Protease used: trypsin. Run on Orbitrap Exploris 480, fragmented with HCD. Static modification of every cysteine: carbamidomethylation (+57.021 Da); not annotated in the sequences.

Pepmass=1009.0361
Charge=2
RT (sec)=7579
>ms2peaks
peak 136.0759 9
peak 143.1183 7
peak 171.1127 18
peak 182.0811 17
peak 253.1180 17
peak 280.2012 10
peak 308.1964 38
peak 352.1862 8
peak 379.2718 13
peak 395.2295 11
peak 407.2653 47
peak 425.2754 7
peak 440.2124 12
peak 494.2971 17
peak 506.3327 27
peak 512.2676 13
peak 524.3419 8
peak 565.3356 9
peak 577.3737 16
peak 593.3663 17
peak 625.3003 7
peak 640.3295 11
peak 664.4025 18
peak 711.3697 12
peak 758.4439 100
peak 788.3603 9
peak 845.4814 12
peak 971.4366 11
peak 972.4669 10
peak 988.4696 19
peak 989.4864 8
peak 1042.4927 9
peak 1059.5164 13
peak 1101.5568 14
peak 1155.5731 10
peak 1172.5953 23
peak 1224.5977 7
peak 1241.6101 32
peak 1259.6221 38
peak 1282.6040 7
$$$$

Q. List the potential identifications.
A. ISPDVQANYLASPPLVVAY
Assignment confidence: confident

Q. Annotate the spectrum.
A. 182.0811 [y_1+]; 253.1180 [y_2+]; 352.1862 [y_3+]; 758.4439 [y_7+]; 845.4814 [y_8+]; 512.2676 [b_5+]; 640.3295 [b_6+]; 711.3697 [b_7+]; 988.4696 [b_9+]; 1101.5568 [b_10+]; 1172.5953 [b_11+]; 1259.6221 [b_12+]; 1155.5731 [b_11-NH3+]; 1241.6101 [b_12-H2O+]; 143.1183 [int(VA-CO)]; 171.1127 [int(VA)]; 308.1964 [int(PPL)]; 395.2295 [int(SPPL)]; 407.2653 [int(PPLV)]; 440.2124 [int(PDVQ)]; 506.3327 [int(PPLVV)]; 577.3737 [int(PPLVVA)]; 136.0759 [imm. Y]

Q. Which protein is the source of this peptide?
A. Aconitate hydratase (acnA, Q1MAL8, Rhizobium johnstonii), residues 542 to 560; the same sequence is also encoded elsewhere (other genes: 9).

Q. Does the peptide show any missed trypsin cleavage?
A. No missed sites.

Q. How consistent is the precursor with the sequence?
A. The computed m/z is 1009.0357; the error is therefore +0.4 ppm.